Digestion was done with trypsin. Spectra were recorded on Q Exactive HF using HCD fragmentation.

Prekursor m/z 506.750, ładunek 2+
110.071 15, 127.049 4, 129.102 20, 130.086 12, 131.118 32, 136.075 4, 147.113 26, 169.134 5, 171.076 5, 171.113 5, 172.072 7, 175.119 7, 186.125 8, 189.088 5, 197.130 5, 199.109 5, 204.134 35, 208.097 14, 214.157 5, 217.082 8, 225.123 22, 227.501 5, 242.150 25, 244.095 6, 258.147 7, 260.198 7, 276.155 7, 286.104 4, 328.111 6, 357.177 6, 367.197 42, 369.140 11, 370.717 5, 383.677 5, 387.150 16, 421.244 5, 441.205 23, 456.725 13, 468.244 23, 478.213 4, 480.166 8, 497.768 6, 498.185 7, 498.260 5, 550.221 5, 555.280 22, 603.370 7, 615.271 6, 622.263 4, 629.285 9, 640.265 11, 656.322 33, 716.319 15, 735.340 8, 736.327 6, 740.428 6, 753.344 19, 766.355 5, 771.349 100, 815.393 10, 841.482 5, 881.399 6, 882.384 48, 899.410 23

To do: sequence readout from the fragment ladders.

From precursor m/z 506.750 and charge 2+, the neutral mass comes to 1011.485 Da.

With water plus a proton (19.018) as the starting point, the y ladder from the C-terminus reads:
y1 147.113: +128.095 = K
y2 204.134: +57.021 = G
y3 367.197: +163.063 = Y
y4 468.244: +101.047 = T
y5 555.280: +87.036 = S
y6 656.322: +101.042 = T
y7 771.349: +115.027 = D
y8 899.410: +128.061 = Q
Last y ion to whole peptide (MH+): 113.08 = L/I

In the b series, reading runs from the N-terminus and begins at a proton (1.007):
b2 242.150: +241.143 = a mass that would fit L/I + Q
b3 357.177: +115.027 = D

The spectrum is assigned to LQDTSTYGK, calculated mass 1011.487 Da. These steps cannot tell L from I.

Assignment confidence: secure
Annotation: 129.102 y1-H2O | 130.086 y1-NH3 | 136.075 immonium Y | 147.113 y1 | 171.076 int. TS-H2O | 186.125 y2-H2O | 189.088 int. TS | 204.134 y2 | 214.157 a2 | 217.082 int. DT | 225.123 b2-NH3 | 242.150 b2 | 244.095 int. QD | 357.177 b3 | 367.197 y3 | 468.244 y4 | 555.280 y5 | 656.322 y6 | 753.344 y7-H2O | 771.349 y7 | 881.399 y8-H2O | 882.384 y8-NH3 | 899.410 y8
Probable second peptide in the scan: GNTHTEILK [z=2] - 172.072 b2 | 260.198 y2 | 603.370 y5 | 640.265 b6 | 740.428 y6 | 841.482 y7